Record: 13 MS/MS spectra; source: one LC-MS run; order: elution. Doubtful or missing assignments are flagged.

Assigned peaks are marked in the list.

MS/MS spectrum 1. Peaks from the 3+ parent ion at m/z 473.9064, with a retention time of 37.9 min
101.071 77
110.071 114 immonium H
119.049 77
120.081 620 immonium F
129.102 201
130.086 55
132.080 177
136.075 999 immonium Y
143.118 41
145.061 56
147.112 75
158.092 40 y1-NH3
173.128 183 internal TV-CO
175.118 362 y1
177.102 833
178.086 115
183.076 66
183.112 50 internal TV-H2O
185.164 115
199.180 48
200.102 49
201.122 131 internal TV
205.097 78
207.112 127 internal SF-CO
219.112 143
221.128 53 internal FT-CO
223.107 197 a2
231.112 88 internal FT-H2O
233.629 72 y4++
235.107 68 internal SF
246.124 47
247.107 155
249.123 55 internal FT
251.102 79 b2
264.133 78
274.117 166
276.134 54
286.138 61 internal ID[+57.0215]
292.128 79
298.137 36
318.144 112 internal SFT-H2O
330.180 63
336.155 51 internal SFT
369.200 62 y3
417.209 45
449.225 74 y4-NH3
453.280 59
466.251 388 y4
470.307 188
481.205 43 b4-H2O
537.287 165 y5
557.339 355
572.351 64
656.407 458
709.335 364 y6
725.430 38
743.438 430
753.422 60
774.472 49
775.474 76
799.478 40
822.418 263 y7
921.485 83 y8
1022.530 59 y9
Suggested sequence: YSFTVID[+57.0215]APGHR
Confidence: very likely
Chemical formula: C64H94N18O19; Matched intensity: 51%; From protein: Elongation factor 1 alpha (Q5EUA2); Location: 67-78; Order taken from the database: Y1-S2, G10-H11

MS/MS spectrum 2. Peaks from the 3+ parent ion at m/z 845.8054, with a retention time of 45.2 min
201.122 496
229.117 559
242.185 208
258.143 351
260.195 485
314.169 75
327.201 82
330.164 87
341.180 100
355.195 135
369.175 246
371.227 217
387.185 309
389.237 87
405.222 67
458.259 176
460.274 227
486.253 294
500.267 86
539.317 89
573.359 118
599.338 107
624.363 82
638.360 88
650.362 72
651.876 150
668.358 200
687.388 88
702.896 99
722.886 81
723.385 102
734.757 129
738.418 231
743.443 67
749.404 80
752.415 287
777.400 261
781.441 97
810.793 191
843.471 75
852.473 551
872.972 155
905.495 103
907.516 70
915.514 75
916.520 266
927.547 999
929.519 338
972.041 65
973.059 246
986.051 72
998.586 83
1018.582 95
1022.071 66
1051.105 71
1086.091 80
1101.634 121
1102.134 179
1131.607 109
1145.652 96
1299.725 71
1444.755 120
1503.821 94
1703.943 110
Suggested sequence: no peptide assigned

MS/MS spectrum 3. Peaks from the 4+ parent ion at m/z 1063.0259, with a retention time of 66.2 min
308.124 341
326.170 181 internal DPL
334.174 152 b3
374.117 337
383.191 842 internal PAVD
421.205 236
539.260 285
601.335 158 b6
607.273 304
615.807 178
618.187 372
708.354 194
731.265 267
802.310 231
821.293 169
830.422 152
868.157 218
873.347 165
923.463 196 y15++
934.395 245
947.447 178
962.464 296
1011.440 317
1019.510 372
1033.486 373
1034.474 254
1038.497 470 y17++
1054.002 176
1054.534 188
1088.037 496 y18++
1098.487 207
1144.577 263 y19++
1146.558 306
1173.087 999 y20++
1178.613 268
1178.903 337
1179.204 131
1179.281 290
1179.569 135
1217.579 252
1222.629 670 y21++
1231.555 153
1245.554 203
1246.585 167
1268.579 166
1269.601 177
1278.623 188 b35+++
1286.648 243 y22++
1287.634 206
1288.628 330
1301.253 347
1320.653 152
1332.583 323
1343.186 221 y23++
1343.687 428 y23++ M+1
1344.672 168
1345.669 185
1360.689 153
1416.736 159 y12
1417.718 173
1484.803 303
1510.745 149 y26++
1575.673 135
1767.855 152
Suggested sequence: GIYPAVDPLDSTSTM[+15.9949]LQVGIVTEEHYATAENVKE[+57.0215]TLQR
Confidence: long shot
Could also be: GIYPAVDPLDSTSTM[+15.9949]LQVGIVTEEHYATAE[+57.0215]NVKETLQR (long shot); GIYPAVDPLDSTSTM[+15.9949]LQVGIVTEE[+57.0215]HYATAENVKETLQR (long shot)

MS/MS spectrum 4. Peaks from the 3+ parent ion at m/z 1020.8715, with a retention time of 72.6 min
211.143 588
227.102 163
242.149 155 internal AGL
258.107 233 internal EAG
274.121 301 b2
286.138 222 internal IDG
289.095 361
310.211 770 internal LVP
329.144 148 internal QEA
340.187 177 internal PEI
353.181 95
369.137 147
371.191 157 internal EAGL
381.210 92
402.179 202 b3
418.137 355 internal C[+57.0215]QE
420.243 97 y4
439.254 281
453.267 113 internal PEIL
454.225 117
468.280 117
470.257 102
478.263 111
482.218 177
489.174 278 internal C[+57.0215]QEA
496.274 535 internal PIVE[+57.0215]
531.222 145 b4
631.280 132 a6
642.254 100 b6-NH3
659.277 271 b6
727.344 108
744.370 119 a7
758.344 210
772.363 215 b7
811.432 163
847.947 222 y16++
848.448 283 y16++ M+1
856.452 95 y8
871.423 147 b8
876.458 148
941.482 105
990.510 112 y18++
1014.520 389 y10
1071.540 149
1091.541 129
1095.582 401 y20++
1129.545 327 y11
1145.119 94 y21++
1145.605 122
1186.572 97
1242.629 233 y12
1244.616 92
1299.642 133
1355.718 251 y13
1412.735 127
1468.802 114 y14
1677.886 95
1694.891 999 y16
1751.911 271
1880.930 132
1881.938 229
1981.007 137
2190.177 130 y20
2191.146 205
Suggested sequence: IC[+57.0215]QEAGLVPIVE[+57.0215]PEILIDGTHDLATTAK
Confidence: toss-up
Could also be: IC[+57.0215]QEAGLVPIVEPE[+57.0215]ILIDGTHDLATTAK (long shot)

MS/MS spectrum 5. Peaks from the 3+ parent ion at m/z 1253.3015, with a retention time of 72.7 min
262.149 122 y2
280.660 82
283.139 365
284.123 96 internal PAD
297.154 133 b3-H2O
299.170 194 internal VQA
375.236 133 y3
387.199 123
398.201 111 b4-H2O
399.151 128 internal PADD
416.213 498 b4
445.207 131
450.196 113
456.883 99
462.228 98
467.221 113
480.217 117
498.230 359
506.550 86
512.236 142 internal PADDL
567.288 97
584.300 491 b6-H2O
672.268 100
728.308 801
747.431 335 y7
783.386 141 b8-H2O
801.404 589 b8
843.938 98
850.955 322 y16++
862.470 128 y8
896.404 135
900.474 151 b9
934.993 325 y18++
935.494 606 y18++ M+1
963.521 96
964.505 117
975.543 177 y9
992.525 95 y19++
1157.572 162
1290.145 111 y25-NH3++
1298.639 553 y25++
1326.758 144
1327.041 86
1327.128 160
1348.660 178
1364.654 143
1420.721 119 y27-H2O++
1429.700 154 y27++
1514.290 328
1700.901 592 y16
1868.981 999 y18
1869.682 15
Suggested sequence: [+57.0215]-GSITSVQAVYVPADDLTDPAPATTFAHLDATTVLSR
Confidence: toss-up

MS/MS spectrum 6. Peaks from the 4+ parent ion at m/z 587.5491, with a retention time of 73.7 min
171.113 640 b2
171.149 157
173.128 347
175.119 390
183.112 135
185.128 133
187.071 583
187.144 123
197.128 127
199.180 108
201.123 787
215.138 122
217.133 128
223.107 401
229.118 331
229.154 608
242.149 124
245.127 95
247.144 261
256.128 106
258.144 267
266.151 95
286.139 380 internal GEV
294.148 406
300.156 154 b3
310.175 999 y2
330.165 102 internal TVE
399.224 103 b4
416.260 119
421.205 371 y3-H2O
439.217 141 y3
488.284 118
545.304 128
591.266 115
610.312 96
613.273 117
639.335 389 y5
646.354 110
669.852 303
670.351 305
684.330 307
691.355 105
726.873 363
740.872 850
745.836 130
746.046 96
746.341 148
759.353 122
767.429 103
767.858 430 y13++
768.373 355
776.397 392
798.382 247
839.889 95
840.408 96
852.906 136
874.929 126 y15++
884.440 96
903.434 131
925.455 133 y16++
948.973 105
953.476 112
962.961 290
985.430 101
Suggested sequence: LGEVVTTIPTIGFNVETVEYK, carrying a calcium ion in place of two protons (+37.947 Da) at an undetermined site
Confidence: toss-up

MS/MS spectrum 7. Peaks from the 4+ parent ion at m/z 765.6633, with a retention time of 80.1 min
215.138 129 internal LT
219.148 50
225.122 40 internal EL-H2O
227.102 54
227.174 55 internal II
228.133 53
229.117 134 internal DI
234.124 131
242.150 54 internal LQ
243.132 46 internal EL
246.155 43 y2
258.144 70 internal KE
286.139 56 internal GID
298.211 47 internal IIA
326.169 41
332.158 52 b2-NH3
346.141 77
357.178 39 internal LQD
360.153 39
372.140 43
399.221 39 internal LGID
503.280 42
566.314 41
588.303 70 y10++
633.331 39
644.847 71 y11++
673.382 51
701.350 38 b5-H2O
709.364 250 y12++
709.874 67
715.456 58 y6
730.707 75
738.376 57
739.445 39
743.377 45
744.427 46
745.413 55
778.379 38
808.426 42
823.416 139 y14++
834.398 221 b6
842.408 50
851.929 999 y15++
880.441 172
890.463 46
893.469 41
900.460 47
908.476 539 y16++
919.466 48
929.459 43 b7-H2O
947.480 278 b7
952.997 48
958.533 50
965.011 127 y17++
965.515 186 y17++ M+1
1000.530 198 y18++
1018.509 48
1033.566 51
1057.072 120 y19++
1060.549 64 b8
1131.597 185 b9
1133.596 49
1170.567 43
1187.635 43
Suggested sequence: [+57.0215]-YKELQDIIAILGIDELSEEDRLTVAR
Confidence: long shot

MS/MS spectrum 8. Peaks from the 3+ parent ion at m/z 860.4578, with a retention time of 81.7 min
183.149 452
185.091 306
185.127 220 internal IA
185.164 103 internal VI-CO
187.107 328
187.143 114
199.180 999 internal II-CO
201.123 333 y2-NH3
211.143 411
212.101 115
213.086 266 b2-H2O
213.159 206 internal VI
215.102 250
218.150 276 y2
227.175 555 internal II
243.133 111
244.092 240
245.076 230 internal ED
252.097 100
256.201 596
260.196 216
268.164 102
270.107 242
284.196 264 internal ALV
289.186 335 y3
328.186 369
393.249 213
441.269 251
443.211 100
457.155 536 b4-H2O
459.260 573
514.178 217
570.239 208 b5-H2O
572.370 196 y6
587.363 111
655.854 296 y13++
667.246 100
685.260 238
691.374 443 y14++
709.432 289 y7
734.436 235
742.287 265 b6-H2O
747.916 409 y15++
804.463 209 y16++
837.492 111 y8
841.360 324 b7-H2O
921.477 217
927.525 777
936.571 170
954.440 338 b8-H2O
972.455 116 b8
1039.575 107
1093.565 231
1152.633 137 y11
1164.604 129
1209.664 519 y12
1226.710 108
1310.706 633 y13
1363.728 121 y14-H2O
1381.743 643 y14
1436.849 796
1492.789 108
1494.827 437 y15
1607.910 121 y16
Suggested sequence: ETEDLD[+57.0215]VIIIATGSEVQHALVAAK
Confidence: toss-up

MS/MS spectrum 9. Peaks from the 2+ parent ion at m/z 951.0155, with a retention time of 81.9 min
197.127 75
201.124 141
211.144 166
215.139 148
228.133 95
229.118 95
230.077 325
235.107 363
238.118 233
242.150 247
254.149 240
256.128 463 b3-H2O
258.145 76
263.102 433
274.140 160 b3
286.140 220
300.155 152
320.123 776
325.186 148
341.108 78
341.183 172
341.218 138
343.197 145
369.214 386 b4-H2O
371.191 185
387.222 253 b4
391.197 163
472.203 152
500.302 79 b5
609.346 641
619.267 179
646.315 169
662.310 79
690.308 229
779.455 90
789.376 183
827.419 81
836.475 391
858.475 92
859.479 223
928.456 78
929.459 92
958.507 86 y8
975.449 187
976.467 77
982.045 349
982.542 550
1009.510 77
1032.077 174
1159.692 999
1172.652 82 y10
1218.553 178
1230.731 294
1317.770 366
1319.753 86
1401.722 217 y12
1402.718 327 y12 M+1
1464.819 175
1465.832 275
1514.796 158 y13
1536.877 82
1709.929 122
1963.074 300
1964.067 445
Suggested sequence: ATTLINDTINKLE[+57.0215]GDLL
Confidence: long shot
Could also be: ATTLINDTINKLEGD[+57.0215]LL (long shot); ATTLINDTINK[+57.0215]LEGDLL (long shot)

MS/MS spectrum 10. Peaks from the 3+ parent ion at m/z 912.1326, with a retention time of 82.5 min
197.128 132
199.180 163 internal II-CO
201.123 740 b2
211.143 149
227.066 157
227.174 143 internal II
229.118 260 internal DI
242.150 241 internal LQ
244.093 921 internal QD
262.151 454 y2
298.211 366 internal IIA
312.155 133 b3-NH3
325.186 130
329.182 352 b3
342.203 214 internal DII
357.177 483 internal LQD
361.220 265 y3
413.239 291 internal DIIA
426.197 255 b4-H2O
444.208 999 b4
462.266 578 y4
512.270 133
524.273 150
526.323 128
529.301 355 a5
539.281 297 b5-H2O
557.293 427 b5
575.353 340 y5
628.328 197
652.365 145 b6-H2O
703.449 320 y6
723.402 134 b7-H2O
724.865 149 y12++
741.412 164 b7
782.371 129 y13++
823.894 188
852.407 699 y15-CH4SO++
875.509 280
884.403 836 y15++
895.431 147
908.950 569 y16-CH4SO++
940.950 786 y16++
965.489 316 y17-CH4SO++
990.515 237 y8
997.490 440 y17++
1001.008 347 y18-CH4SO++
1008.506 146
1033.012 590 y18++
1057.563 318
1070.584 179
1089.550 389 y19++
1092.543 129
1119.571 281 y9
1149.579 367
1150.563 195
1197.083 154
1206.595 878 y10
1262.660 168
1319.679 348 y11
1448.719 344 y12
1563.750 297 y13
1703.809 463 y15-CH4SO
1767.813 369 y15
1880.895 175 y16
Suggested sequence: SLQDIIAILGM[+15.9949]DELSEDD[+57.0215]KLTVSR
Confidence: toss-up
Could also be: SLQDIIAILGM[+15.9949]DELSED[+57.0215]DKLTVSR (long shot)

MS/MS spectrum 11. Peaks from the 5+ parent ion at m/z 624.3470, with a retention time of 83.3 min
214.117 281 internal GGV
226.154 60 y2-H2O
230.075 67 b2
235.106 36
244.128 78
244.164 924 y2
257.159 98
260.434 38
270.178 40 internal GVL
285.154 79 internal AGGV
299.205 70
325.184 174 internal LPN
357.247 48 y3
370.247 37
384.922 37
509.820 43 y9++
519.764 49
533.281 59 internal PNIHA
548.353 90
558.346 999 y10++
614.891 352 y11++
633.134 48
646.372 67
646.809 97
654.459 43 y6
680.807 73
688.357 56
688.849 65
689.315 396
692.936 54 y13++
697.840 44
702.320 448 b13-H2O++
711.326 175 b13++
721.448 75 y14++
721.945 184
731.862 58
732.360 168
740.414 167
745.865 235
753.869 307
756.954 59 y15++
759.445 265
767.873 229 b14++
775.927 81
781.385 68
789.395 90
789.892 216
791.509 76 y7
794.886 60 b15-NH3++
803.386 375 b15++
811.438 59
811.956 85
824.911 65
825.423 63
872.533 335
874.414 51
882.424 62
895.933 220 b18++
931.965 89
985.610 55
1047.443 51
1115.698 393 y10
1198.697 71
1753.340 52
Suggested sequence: NDEELNKLLGGVTIAAGGVLPNIHAILLPK plus a potassium ion in place of a proton (+37.956 Da), site not determined
Confidence: toss-up

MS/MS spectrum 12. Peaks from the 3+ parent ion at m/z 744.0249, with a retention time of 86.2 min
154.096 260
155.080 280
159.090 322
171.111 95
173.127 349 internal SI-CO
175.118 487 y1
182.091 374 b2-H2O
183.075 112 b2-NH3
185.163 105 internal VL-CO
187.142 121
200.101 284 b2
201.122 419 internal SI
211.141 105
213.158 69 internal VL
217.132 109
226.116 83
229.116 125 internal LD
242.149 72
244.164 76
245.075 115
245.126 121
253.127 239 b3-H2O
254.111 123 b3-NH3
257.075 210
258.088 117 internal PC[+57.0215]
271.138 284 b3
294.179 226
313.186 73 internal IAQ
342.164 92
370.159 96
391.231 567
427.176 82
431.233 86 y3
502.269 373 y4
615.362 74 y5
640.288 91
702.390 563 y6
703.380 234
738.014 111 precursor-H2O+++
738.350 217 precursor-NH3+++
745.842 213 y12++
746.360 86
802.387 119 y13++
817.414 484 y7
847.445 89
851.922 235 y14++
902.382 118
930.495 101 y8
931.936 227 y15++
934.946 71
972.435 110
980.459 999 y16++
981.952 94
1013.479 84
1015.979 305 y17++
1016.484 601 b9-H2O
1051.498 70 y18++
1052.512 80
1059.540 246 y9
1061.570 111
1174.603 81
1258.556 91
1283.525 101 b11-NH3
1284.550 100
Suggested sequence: QAAPC[+57.0215]VLFFDELDSIAQQR with a sodium ion in place of a proton (+21.982 Da); the site is not settled
Confidence: very likely
From protein: Cell division cycle protein 48 (hCdc48, B5Y3R0); Location: 565-583

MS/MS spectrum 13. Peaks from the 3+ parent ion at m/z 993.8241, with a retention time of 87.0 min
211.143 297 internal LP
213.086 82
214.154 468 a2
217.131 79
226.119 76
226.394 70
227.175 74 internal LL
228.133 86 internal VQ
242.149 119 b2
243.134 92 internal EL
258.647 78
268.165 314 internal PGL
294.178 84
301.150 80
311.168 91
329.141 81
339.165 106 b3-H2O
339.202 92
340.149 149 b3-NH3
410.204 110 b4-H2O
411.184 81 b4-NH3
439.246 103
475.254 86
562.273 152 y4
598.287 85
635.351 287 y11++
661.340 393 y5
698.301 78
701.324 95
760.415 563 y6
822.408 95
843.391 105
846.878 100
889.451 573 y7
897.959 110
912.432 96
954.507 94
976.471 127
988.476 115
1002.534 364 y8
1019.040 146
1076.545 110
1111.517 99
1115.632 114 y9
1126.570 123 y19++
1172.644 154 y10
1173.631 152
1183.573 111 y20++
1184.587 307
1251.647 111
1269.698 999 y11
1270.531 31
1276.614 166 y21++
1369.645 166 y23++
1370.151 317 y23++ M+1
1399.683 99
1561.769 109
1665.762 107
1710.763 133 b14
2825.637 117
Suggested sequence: QIDAWNTDELPIYEPGLLEVVQVC[+57.0215]R + a sodium ion in place of a proton (+21.982 Da) (site open)
Confidence: very likely
From protein: UDP-glucose 6-dehydrogenase (PTTT1_LOCUS43523, A0A8J9SGH1); Location: 12-36

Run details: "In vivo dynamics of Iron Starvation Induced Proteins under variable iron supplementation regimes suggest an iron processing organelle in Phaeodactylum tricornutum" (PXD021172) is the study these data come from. Sample: Phaeodactylum tricornutum. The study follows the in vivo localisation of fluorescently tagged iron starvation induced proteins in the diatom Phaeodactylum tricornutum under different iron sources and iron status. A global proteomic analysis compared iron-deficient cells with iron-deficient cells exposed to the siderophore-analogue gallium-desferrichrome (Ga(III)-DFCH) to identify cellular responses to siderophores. Sample details: material: cells. The protease used was trypsin. The spectra were recorded on Q Exactive Plus.